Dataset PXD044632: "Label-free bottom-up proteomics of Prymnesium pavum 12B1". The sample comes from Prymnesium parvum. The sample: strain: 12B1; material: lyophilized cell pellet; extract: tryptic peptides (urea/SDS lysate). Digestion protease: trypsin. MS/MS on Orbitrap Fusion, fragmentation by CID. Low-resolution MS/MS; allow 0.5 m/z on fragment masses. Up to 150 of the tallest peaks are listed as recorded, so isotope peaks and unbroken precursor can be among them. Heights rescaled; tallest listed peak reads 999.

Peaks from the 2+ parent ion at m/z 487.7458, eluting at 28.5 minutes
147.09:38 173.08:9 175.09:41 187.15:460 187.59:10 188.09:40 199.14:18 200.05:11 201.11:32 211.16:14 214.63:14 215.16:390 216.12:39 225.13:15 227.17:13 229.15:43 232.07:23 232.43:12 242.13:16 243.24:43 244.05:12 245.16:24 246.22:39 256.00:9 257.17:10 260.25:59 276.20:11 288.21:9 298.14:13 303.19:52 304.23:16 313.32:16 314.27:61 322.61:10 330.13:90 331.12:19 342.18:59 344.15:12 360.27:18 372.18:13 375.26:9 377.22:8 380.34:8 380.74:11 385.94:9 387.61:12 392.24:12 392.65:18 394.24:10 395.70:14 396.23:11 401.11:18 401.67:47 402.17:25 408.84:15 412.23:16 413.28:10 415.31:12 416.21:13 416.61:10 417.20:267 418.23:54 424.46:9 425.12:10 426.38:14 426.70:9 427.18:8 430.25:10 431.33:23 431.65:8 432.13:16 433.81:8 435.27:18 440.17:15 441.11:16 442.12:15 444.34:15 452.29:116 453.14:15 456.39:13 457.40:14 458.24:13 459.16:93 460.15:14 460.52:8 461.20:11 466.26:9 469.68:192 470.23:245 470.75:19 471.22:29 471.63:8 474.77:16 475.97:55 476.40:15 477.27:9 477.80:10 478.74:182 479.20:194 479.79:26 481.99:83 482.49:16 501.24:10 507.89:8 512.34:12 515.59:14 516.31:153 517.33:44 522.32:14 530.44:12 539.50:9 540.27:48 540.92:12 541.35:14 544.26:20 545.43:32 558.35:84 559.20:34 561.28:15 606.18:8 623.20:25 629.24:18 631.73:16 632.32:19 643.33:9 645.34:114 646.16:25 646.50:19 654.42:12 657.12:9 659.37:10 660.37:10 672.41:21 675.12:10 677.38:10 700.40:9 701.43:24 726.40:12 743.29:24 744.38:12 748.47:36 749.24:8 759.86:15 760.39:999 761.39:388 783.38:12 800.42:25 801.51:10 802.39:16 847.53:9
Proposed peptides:
* TLDEVNAGR (high)
Mass error: -6.0 ppm; Share of listed intensity explained: 55%; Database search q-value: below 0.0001; From protein: Homoserine dehydrogenase (AB1Y20_001378, A0AB34KCE0); Observed mass: 973.477 Da
Peak labels: 175.09 [y1+] | 232.07 [y2+] | 303.19 [y3+] | 417.20 [y4+] | 516.31 [y5+] | 645.34 [y6+] | 760.39 [y7+] | 215.16 [b2+] | 330.13 [b3+] | 459.16 [b4+] | 558.35 [b5+] | 672.41 [b6+] | 800.42 [b8+] | 540.27 [b5-H2O+] | 187.15 [a2+] | 478.74 [precursor-H2O++] | 418.23 [y4+ M+1] | 460.15 [b4+ M+1] | 517.33 [y5+ M+1] | 559.20 [b5+ M+1] | 646.16 [y6+ M+1] | 761.39 [y7+ M+1] | 801.51 [b8+ M+1]